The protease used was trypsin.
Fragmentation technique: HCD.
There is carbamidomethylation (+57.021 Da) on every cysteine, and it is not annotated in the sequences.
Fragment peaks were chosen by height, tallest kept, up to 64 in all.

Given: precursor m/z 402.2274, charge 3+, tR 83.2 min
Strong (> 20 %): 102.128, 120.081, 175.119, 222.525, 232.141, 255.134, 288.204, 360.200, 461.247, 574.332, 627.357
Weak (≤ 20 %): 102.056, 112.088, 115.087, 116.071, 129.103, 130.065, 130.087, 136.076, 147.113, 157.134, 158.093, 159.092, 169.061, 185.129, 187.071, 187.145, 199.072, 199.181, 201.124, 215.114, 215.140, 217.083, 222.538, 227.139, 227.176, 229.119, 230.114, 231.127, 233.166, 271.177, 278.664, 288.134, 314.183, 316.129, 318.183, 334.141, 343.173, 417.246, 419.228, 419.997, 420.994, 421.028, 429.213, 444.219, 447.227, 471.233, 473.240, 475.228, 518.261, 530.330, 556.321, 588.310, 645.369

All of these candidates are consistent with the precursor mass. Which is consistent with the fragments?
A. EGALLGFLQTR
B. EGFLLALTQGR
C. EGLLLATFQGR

B, which is EGFLLALTQGR. b and y ions matched in the spectrum: 2 for A, 10 for B and 4 for C.

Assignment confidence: near certain
Peak annotations:
120.08: imm(F)
461.25: y4
175.12: y1
360.20: y3
574.33: y5
232.14: y2
627.36: y6-H2O
199.18: internal LL-CO
645.37: y6
429.21: b4-H2O
158.09: y1-NH3
334.14: b3
169.06: b2-H2O
187.07: b2
556.32: y5-H2O
157.13: internal LA-CO
102.06: a1
227.18: internal LL
318.18: internal GFL
185.13: internal LA
215.14: internal LT
187.15: internal LT-CO
447.23: b4
314.18: y6-H2O^2+
112.09: imm(R-NH3)
278.66: y5-H2O^2+
343.17: y3-NH3
215.11: y2-NH3
231.13: y4^2+
419.23: a4
316.13: b3-H2O
444.22: y4-NH3
230.11: internal TQ